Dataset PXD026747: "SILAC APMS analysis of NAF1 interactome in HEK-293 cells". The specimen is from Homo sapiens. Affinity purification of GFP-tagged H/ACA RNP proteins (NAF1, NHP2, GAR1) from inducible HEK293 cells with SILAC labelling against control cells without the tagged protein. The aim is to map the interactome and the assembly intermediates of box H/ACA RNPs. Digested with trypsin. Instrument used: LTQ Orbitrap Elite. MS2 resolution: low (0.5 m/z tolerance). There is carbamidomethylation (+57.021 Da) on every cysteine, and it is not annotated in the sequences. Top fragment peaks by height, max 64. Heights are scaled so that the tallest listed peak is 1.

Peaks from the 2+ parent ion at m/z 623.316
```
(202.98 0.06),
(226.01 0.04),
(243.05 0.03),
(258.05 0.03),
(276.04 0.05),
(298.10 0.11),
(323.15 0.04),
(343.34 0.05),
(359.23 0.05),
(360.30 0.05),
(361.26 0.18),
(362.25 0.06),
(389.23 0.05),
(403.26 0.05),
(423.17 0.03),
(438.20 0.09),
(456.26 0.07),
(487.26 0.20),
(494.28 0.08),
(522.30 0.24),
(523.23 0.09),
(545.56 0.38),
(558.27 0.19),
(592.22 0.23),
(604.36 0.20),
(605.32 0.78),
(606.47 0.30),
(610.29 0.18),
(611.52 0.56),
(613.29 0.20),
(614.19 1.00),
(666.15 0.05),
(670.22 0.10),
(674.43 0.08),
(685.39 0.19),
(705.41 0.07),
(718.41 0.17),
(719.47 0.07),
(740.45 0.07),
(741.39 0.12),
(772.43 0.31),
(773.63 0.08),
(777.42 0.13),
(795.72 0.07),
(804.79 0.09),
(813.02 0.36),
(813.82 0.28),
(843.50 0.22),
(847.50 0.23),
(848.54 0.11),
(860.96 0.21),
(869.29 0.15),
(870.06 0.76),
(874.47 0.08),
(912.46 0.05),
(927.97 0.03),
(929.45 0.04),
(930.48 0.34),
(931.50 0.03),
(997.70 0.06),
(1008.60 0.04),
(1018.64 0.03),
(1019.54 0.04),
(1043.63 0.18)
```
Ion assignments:
* 323.15 = y3
* 343.34 = y7^2+
* 403.26 = b4
* 456.26 = b5-H2O
* 522.30 = y11^2+
* 614.19 = parent-H2O^2+
* 685.39 = y7
* 772.43 = y8
* 843.50 = y9
* 912.46 = y10-H2O
* 930.48 = y10
* 931.50 = y10 isotope
* 1043.63 = y11
Candidate: TTLSASGTGFGDK(+4), probability 99%
Molecular formula: C52H80[2H]4N14O21
Calculated mass: 1244.6187 Da
Bond coverage: 6 of 12
Protein: Nuclear pore complex protein Nup153 (NUP153, P49790)
Position in protein: 706-718
Organism: Homo sapiens
Measured neutral mass: 1244.617 Da
Order not shown by the fragments: G7-F10, G11-K13